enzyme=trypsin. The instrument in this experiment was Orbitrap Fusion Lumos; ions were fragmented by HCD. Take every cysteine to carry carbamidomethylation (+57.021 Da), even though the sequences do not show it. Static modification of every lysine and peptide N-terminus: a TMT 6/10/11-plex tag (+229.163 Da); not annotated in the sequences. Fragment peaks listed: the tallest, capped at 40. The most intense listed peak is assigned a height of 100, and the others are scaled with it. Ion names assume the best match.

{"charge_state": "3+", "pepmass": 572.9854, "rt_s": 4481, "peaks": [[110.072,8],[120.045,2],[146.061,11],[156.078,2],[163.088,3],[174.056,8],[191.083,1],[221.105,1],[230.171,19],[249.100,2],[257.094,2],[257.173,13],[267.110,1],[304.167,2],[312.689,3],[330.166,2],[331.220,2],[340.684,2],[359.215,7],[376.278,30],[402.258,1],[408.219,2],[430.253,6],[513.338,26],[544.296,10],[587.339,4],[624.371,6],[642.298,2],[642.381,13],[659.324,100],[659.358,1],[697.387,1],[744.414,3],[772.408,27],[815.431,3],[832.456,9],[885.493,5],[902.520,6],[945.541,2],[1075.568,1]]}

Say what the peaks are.
| m/z | ion |
|---|---|
| 376.278 | y1 |
| 513.338 | y2 |
| 257.173 | y2++ |
| 642.381 | y3 |
| 832.456 | y4 |
| 945.541 | y5 |
| 359.215 | b1 |
| 430.253 | b2 |
| 544.296 | b3 |
| 659.324 | b4 |
| 772.408 | b5 |
| 885.493 | b6 |
| 1075.568 | b7 |
| 624.371 | y3-H2O |
| 312.689 | y3-H2O++ |
| 815.431 | y4-NH3 |
| 408.219 | y4-NH3++ |
| 642.298 | b4-NH3 |
| 331.220 | a1 |
| 402.258 | a2 |
| 744.414 | a5 |
| 249.100 | int(EH-H2O) |
| 267.110 | int(EH) |
| 304.167 | int(IW[Trp->Kynurenin]) |
| 110.072 | imm. H |
| 230.171 | cleaved tag |

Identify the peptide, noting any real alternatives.
EANDIIW[Trp->Kynurenin]EHK
Estimated probability: 90%